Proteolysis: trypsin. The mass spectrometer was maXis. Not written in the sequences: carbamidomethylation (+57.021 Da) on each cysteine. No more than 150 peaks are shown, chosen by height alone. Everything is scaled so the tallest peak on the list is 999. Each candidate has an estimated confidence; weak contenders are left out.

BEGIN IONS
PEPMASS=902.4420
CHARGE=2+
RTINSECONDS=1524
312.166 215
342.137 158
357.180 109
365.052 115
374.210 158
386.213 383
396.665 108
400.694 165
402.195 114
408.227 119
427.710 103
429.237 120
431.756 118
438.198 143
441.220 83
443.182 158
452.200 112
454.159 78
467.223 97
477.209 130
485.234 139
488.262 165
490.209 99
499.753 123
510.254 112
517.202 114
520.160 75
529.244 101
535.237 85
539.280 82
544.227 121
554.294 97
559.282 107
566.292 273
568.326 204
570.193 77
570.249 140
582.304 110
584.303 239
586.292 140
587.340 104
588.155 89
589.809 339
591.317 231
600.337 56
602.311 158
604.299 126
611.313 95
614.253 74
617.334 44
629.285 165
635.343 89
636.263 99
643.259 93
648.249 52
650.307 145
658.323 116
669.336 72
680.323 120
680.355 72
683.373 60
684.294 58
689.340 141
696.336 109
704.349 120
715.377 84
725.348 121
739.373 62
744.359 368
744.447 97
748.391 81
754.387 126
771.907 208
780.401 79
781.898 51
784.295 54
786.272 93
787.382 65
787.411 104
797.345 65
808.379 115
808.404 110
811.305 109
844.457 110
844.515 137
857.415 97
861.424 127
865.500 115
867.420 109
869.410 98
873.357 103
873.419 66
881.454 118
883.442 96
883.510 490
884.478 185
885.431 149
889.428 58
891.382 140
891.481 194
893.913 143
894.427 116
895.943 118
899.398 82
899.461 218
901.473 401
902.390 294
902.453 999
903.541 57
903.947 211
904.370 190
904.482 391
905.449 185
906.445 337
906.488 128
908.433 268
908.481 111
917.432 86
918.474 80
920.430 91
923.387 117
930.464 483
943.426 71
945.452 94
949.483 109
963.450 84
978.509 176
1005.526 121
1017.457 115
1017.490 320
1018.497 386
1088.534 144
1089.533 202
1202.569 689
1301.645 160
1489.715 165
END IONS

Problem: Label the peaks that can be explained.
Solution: y3 386.213, y6 744.359, y8 930.464, y9 1017.490, y10 1088.534, y11 1202.569, y12 1301.645, y14 1489.715, b5 402.195, b7 602.311, b6-H2O 485.234, b7-H2O 584.303, y9 iso1 1018.497

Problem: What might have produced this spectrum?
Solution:
1. GVSASTVNASSVEQTPNR [almost certain]

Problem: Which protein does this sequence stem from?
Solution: Protein NEDD1 (NEDD1, B3H5K9), residues 369 to 386; number of other genes with the same peptide: 3.